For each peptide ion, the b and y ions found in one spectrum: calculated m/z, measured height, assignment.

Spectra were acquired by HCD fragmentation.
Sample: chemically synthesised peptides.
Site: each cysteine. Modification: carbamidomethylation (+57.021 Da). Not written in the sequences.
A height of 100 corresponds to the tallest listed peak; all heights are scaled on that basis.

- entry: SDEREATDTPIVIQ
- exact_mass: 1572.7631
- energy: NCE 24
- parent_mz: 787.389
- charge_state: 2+
# mass/charge  Relative  annotation
147.076  27  y1
260.160  41  y2
359.229  8  y3
488.210  1  b4
503.210  5  b9^2
551.736  30  b10^2
569.366  9  y5
608.278  69  b11^2
657.812  100  b12^2
670.413  1  y6
688.290  4  b6
714.354  35  b13^2
789.337  4  b7
904.364  11  b8
1005.412  32  b9
1215.549  50  b11
1314.617  69  b12
1427.701  18  b13

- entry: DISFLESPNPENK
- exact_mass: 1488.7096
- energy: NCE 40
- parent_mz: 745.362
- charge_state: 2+
# mass/charge  Relative  annotation
147.113  14  y1
229.118  45  b2
261.156  43  y2
316.150  28  b3
390.198  8  y3
463.219  6  b4
487.251  100  y4
601.294  9  y5
698.347  31  y6
785.379  19  y7
914.421  8  y8
1027.505  7  y9
1174.574  2  y10
1261.606  1  y11

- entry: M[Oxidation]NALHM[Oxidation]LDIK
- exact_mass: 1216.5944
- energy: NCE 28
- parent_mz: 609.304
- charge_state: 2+
# mass/charge  Relative  annotation
147.113  35  y1
260.197  100  y2
262.086  24  b2
333.123  35  b3
375.224  3  y3
446.207  8  b4
478.765  3  y8^2
479.710  11  b8^2
488.308  3  y4
535.787  5  y9^2
583.266  8  b5
635.343  11  y5
772.402  30  y6
885.486  24  y7
956.523  19  y8
958.412  57  b8
1070.566  3  y9
1071.496  11  b9

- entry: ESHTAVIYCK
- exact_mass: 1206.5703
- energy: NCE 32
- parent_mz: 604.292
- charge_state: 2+
# mass/charge  Relative  annotation
147.113  46  y1
217.082  4  b2
307.143  100  y2
354.141  29  b3
455.188  19  b4
470.207  74  y3
496.255  81  y8^2
526.226  22  b5
539.771  16  y9^2
583.291  39  y4
625.294  40  b6
682.359  31  y5
738.378  30  b7
753.396  56  y6
854.444  76  y7
901.441  15  b8
991.503  9  y8
1061.472  5  b9

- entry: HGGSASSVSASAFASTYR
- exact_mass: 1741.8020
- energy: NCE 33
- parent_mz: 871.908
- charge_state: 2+
# mass/charge  Relative  annotation
175.119  18  y1
195.088  100  b2
252.109  13  b3
338.182  5  y2
339.141  19  b4
410.178  27  b5
439.230  5  y3
497.210  18  b6
526.262  13  y4
584.242  13  b7
597.299  17  y5
683.311  12  b8
744.367  16  y6
770.343  12  b9
815.405  12  y7
841.380  7  b10
902.437  34  y8
973.474  28  y9
999.449  6  b12
1060.506  95  y10
1159.574  31  y11
1217.555  7  b14
1246.606  43  y12
1304.587  4  b15
1333.638  49  y13
1404.675  17  y14
1491.707  22  y15
1548.729  57  y16
1605.750  61  y17